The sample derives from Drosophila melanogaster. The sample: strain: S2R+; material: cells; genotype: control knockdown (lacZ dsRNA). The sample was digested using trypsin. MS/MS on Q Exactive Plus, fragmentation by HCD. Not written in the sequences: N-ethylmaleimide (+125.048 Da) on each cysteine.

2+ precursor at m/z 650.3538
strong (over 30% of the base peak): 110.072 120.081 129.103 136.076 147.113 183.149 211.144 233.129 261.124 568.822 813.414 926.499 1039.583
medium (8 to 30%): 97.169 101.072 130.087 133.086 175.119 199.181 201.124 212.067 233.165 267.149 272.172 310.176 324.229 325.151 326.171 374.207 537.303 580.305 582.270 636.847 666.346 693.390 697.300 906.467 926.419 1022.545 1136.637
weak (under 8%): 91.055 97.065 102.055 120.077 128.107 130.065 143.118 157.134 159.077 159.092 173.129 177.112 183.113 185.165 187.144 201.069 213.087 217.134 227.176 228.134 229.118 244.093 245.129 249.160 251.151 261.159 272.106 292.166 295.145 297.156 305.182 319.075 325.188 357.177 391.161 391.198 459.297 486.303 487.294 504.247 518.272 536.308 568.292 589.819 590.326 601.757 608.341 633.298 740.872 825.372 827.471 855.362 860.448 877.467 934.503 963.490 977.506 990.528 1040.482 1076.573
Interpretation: YPLLFENLYK
Match confidence: confident
Chemical formula: C65H94N12O16 | Theoretical neutral mass: 1298.6911 Da | Intensity explained: 61% | Backbone bonds with an ion: 8 of 9 | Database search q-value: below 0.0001 | Order not fixed by the main ion series: N7-L8
Identified fragments: 136.08 = immonium Y, 120.08 = immonium F, 926.50 = y7, 813.41 = y6, 568.82 = y9^2+, 183.15 = int PL-CO, 211.14 = int PL, 1039.58 = y8, 129.10 = y1-H2O, 233.13 = a2, 261.12 = b2, 147.11 = y1, 233.17 = int LF-CO, 310.18 = y2, 324.23 = int PLL, 374.21 = b3, 130.09 = y1-NH3, 199.18 = int LL-CO, 666.35 = y5, 1136.64 = y9, 537.30 = y4, 261.16 = int LF, 487.29 = b4, 459.30 = a4, 227.18 = int LL, 102.06 = immonium E, 391.16 = int FEN, 504.25 = int LFEN, 228.13 = int NL, 357.18 = int ENL, 244.09 = int EN, 990.53 = b8, 292.17 = y2-H2O, 391.20 = int NLY